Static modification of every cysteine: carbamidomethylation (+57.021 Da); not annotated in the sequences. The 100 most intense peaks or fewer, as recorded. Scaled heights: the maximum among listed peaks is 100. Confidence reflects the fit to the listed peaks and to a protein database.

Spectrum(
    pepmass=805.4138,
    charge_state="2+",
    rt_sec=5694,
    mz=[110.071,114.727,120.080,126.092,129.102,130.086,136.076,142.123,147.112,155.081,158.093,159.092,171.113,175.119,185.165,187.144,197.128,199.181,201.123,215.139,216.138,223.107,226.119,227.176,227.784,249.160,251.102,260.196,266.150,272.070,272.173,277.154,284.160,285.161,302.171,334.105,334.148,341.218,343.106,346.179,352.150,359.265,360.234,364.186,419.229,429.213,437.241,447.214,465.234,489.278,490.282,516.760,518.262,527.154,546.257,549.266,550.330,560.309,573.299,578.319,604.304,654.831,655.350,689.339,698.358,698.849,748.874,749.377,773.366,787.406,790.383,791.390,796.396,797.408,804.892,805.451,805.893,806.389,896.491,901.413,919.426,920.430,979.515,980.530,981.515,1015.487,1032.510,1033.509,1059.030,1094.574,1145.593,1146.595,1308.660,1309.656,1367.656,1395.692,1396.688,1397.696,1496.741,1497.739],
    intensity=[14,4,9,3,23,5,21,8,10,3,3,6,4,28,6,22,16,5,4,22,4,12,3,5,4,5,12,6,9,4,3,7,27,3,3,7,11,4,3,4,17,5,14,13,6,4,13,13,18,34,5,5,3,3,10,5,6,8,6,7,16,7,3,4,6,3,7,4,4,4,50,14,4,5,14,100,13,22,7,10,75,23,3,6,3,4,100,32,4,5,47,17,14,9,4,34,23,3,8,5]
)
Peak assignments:
y8: 1032.510
y7: 919.426
y6: 790.383
y9: 1145.593
y11: 1395.692
y4: 489.278
y8 13C: 1033.509
y1: 175.119
b3-H2O: 284.160
y7 13C: 920.430
y11 13C: 1396.688
a2: 187.144
b2: 215.139
Imm-Y: 136.076
b4: 465.234
y9 13C: 1146.595
internal TSY: 352.150
b2-H2O: 197.128
y5: 604.304
y10: 1308.660
y6 13C: 791.390
y3: 360.234
internal SYL: 364.186
a4: 437.241
internal SY: 251.102
internal SY-CO: 223.107
y7-H2O: 901.413
y10 13C: 1309.656
y12: 1496.741
b5-H2O: 560.309
internal YL: 277.154
b5: 578.319
y12^2+: 748.874
y10^2+: 654.831
Imm-W: 159.092
y9^2+: 573.299
y8^2+: 516.760
y4 13C: 490.282
internal YL-CO: 249.160
internal LL: 227.176
y12 13C: 1497.739
internal LL-CO: 199.181
y12^2+ 13C: 749.377
internal SYL-H2O: 346.179
internal LEW: 429.213
y8-NH3: 1015.487
y11-H2O^2+: 689.339
b3-H2O 13C: 285.161
b3: 302.171
y1-NH3: 158.093
y11 13C2: 1397.696
Possible identities:
* ITSYLLEWDEGKR - confident, 99%
Modified residues: none; Chemical formula: C73H112N18O23; Monoisotopic mass: 1608.8148 Da; Mass error: -1.1 ppm; From protein: Fibronectin type III domain-containing protein 3B (Fndc3b, Q6NWW9); Location: 412-424; Taxon: Mus musculus; Measured neutral mass: 1608.813 Da

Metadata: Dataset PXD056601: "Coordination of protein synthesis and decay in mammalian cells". The sample analysed here came from Mus musculus. For digestion, trypsin was used. Spectra were recorded on Orbitrap Exploris 480 using HCD fragmentation.